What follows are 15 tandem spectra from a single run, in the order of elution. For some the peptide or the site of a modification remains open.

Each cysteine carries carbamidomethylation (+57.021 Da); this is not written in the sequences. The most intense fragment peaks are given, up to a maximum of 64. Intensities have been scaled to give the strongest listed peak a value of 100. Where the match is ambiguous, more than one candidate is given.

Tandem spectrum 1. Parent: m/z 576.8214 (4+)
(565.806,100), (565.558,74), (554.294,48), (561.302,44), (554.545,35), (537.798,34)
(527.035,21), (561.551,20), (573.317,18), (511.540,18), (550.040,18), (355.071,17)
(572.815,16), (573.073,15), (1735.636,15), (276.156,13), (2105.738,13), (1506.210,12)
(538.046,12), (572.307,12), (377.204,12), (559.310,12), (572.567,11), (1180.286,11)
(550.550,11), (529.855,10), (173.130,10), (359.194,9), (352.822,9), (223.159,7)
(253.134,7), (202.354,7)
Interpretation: unidentified

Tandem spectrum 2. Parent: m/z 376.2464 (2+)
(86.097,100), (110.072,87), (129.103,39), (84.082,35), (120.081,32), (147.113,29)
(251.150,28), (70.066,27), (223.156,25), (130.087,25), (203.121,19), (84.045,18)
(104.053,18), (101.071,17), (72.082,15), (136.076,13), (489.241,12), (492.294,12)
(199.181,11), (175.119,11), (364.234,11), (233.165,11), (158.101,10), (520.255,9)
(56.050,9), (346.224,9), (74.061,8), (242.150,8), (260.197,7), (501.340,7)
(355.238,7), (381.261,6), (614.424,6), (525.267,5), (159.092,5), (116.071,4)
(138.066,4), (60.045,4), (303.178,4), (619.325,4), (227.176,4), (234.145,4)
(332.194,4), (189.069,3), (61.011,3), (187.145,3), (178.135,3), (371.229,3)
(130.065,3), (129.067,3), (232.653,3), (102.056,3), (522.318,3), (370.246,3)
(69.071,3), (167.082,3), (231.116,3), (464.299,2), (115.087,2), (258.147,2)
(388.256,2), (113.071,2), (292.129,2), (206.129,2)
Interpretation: not identified

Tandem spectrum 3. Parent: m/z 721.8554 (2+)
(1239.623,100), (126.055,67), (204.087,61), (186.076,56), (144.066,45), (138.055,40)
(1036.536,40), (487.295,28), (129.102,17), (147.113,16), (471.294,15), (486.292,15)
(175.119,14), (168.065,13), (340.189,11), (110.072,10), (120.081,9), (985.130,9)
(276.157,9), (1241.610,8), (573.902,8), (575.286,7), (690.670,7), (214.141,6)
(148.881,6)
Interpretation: unknown

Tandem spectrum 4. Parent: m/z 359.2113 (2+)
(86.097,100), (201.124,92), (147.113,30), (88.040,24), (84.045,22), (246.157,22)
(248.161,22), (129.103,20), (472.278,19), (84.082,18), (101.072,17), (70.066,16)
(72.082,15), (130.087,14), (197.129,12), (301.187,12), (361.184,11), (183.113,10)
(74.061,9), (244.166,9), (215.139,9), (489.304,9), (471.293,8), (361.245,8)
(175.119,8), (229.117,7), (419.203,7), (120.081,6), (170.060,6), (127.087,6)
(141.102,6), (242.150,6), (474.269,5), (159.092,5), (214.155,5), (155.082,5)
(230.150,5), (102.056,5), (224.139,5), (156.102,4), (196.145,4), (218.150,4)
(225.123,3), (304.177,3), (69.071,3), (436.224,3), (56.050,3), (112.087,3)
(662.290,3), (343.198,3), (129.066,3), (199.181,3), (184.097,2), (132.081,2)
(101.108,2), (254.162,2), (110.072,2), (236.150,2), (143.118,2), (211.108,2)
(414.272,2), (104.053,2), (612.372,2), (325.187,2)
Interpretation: DLGAITK
Assignment confidence: 0.25
Lower-ranked matches: DLGALTK, probability 0.25
Fragment ions, assuming the first: 147.11: y1 | 248.16: y2 | 361.25: y3 | 489.30: y5 | 229.12: b2 | 129.10: y1-H2O | 130.09: y1-NH3 | 230.15: y2-H2O | 414.27: y4-H2O | 471.29: y5-H2O | 472.28: y5-NH3 | 236.15: y5-H2O^2 | 211.11: b2-H2O | 88.04: a1 | 201.12: a2 | 101.07: internal GA-CO | 129.07: internal GA | 197.13: internal IT-H2O | 215.14: internal IT | 242.15: internal LGA | 343.20: internal GAIT | 74.06: immonium T | 84.08: immonium K-NH3 | 86.10: immonium L/I | 101.11: immonium K

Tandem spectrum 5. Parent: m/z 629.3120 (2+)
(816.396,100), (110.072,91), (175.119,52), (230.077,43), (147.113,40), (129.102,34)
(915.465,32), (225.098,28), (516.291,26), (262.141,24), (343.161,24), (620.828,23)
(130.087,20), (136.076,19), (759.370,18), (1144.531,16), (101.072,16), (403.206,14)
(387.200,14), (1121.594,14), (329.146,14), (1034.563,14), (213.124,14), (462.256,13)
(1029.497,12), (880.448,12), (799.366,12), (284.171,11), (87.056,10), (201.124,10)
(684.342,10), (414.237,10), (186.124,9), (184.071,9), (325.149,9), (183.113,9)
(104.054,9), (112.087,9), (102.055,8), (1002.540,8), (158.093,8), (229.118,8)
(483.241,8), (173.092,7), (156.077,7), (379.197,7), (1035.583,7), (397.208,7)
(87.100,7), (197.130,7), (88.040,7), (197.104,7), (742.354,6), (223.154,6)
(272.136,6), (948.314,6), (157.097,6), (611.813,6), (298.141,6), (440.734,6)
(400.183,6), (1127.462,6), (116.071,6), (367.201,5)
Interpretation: unassigned

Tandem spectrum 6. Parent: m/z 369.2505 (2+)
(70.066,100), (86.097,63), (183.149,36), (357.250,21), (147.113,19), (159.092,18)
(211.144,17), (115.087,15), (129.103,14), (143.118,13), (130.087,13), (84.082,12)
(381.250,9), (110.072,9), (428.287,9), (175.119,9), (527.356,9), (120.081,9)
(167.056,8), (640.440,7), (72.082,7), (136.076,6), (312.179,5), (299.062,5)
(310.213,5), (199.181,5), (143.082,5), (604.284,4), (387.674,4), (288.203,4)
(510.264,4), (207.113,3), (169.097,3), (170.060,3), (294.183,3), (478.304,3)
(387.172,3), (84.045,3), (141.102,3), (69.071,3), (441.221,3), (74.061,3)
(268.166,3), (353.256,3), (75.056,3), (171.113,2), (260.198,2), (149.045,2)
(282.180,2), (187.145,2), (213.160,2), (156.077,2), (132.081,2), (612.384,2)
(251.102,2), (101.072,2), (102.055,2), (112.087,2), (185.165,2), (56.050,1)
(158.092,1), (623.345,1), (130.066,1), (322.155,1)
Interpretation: PLVAPIK
Assignment confidence: 0.90
Lower-ranked matches: none found
Calculated monoisotopic mass: 736.4847 Da | Error: +2.4 ppm | Bonds covered: 6 of 6 | Stretches of unproven order: none
Fragment ions: 147.11: y1 | 260.20: y2 | 357.25: y3 | 428.29: y4 | 527.36: y5 | 640.44: y6 | 211.14: b2 | 310.21: b3 | 381.25: b4 | 478.30: b5 | 129.10: y1-H2O | 130.09: y1-NH3 | 183.15: a2 | 353.26: a4 | 141.10: internal AP-CO | 143.12: internal VA-CO | 169.10: internal AP | 171.11: internal VA | 185.17: internal LV-CO | 213.16: internal LV | 268.17: internal VAP | 282.18: internal API | 70.07: immonium P | 72.08: immonium V | 84.08: immonium K-NH3 | 86.10: immonium L/I

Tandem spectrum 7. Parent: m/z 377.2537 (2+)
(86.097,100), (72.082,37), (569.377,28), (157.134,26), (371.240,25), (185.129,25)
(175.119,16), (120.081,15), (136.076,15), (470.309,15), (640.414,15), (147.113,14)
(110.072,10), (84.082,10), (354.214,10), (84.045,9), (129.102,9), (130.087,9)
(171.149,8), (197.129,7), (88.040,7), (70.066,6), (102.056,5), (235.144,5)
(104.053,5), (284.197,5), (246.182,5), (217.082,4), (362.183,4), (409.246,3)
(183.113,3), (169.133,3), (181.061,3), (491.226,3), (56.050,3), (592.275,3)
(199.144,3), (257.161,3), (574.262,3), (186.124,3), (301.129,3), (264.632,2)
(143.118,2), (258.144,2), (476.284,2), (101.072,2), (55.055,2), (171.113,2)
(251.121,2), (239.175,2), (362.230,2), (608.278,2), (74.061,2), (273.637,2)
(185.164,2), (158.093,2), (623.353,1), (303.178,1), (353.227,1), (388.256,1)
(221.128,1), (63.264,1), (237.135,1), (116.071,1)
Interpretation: LAVVPVR
Assignment confidence: 0.80
Lower-ranked matches: none found
Fragment ions: 175.12: y1 | 371.24: y3 | 470.31: y4 | 569.38: y5 | 640.41: y6 | 185.13: b2 | 284.20: b3 | 158.09: y1-NH3 | 257.16: y2-NH3 | 353.23: y3-H2O | 354.21: y3-NH3 | 157.13: a2 | 143.12: internal AV-CO | 169.13: internal VP-CO | 171.11: internal AV | 171.15: internal VV-CO | 197.13: internal VP | 199.14: internal VV | 70.07: immonium P | 72.08: immonium V | 86.10: immonium L/I

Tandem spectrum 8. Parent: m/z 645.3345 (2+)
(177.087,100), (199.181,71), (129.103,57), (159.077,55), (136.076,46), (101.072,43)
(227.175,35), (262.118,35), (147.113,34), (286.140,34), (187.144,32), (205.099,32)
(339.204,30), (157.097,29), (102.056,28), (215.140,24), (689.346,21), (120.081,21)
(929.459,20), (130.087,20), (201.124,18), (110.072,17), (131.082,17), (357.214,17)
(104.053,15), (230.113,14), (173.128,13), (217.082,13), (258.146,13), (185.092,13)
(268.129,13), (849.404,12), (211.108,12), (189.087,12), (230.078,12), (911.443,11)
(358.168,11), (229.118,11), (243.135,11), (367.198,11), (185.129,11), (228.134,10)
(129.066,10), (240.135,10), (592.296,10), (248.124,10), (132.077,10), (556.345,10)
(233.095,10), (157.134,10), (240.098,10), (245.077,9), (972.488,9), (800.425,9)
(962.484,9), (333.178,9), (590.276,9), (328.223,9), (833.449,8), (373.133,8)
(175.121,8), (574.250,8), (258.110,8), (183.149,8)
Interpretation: unassigned

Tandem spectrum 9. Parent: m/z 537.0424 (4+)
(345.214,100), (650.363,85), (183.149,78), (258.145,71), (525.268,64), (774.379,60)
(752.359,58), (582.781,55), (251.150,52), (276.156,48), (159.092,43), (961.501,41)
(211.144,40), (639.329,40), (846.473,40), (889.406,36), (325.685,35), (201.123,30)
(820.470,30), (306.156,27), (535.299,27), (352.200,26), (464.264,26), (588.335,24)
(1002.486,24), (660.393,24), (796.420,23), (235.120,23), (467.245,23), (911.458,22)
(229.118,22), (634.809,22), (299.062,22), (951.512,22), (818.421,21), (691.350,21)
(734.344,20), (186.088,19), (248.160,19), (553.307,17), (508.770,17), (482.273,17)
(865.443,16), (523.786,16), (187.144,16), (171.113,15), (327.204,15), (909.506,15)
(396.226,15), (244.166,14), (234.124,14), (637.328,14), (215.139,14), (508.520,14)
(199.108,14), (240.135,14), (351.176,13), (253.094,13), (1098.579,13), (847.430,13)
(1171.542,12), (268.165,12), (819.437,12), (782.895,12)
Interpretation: unassigned

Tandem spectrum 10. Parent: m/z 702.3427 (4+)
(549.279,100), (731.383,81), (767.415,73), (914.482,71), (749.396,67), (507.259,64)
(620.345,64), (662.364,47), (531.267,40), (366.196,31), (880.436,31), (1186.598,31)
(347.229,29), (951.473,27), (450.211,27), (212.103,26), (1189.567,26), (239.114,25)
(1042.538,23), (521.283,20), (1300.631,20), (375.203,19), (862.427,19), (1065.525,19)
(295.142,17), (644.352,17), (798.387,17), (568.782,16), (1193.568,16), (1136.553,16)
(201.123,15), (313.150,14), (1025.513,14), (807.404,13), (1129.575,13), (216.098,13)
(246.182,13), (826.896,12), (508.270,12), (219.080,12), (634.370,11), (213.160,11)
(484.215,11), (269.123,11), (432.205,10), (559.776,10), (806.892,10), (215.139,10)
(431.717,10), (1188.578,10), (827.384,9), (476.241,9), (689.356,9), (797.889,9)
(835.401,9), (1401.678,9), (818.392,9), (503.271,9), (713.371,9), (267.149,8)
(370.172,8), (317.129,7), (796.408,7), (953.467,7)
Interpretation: none found

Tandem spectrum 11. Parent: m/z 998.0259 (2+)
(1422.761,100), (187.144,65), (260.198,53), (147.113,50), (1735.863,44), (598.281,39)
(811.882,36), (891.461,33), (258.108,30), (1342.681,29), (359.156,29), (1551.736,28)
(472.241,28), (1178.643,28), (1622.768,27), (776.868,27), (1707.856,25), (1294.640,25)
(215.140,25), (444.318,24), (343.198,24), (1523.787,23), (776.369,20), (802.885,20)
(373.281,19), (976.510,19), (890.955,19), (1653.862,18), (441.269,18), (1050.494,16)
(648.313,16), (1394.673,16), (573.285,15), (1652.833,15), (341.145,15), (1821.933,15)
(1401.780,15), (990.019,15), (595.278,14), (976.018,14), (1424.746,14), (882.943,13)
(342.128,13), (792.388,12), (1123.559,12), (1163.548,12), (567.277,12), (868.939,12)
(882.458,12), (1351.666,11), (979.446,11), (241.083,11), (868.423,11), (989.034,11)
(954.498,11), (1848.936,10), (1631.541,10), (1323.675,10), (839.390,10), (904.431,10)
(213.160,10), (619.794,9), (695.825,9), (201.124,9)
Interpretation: none found

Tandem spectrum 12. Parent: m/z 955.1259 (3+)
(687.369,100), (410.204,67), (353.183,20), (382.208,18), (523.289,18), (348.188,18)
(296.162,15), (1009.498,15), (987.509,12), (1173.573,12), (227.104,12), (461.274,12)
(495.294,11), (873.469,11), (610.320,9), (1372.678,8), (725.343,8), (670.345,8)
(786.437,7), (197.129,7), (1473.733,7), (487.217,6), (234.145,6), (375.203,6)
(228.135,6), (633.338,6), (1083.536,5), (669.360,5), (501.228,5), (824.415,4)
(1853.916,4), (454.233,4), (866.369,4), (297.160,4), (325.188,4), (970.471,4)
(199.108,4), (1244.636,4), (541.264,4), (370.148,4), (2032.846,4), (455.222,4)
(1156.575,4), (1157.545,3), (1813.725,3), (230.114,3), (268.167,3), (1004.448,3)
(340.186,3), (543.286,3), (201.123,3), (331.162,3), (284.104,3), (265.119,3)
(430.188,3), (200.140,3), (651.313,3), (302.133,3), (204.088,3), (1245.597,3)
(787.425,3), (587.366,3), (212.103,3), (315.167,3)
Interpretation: unknown

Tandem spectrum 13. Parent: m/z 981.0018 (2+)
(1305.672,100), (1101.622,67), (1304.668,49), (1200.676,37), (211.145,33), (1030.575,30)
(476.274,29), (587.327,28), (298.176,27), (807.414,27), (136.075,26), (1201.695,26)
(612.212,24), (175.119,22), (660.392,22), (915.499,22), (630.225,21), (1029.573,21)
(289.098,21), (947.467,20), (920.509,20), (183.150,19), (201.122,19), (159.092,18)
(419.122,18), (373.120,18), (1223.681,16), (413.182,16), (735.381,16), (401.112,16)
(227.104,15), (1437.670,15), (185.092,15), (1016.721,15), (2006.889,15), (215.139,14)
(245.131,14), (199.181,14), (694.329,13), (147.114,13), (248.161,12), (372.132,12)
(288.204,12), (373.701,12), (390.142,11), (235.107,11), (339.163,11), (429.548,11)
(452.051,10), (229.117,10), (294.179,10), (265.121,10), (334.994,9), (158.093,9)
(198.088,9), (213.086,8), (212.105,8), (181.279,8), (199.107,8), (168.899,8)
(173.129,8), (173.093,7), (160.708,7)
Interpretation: EECQTLVAELQALLDTK
Assignment confidence: 0.99
Lower-ranked matches: none found
Calculated monoisotopic mass: 1959.9823 Da | Error: +3.4 ppm | Bonds covered: 8 of 16 | Stretches of unproven order: E1-C3, Q4-L6, E9-Q11, A12-L13, L14-D15
Fragment ions: 147.11: y1 | 248.16: y2 | 476.27: y4 | 660.39: y6 | 1030.58: y9 | 1101.62: y10 | 1200.68: y11 | 419.12: b3 | 401.11: b3-H2O | 630.23: b5-H2O | 372.13: internal CQT-H2O | 390.14: internal CQT

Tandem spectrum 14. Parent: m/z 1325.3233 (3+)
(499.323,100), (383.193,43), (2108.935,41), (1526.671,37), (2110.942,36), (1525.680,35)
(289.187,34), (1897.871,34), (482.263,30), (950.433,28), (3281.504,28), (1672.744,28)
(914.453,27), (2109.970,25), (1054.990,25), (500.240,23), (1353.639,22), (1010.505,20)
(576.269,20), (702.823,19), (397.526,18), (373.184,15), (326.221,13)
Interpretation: AIEDAFPGLDVPLLLAETPNPQFGDYQCNSAMPIAAK
Assignment confidence: 0.90
Lower-ranked matches: none found
Calculated monoisotopic mass: 3972.9278 Da | Error: +5.1 ppm | Bonds covered: 9 of 36 | Stretches of unproven order: A1-A5, F6-L9, D10-T18, P19-N20, P21-Q22, G24-D25, Y26-M32, P33-I34, A35-K37
Fragment ions: 289.19: y3 | 499.32: y5 | 1353.64: y12 | 1525.68: y14 | 1672.74: y15 | 1897.87: y17 | 2108.94: y19 | 1054.99: y19^2 | 500.24: b5 | 914.45: b9 | 373.18: internal PQF | 383.19: internal PGLD | 482.26: internal PGLDV | 1526.67: y14 isotope

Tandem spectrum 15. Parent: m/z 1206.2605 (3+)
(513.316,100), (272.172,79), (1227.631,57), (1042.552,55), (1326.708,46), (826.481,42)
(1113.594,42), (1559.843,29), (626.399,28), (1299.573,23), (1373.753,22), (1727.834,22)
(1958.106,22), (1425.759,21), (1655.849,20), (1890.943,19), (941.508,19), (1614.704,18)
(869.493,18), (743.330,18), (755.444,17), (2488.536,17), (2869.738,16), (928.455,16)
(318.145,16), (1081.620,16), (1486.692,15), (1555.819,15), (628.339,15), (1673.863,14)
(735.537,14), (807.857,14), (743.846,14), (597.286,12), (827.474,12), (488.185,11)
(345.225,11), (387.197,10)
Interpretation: LVDPSGDMLNEQWEIYATEVVNATDAELPAAVR
Assignment confidence: 0.90
Lower-ranked matches: none found
Calculated monoisotopic mass: 3615.7403 Da | Error: +5.4 ppm | Bonds covered: 15 of 32 | Stretches of unproven order: L1-L9, N10-Q12, W13-E14, I15-A17, T18-E19, P29-A30, A31-R33
Fragment ions: 345.23: y3 | 513.32: y5 | 626.40: y6 | 755.44: y7 | 826.48: y8 | 941.51: y9 | 1042.55: y10 | 1113.59: y11 | 1227.63: y12 | 1326.71: y13 | 1425.76: y14 | 1655.85: y16 | 928.46: b9 | 1299.57: b12 | 1614.70: b14 | 488.19: internal PSGDM

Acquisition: The runs appear to be proteomic (1 µg total) injections of what may be sand samples, possibly extracted with acetic acid. They fall into two groups (e1 and e2) with three runs each. Peptides were produced with trypsin as the protease. Fragmentation: HCD.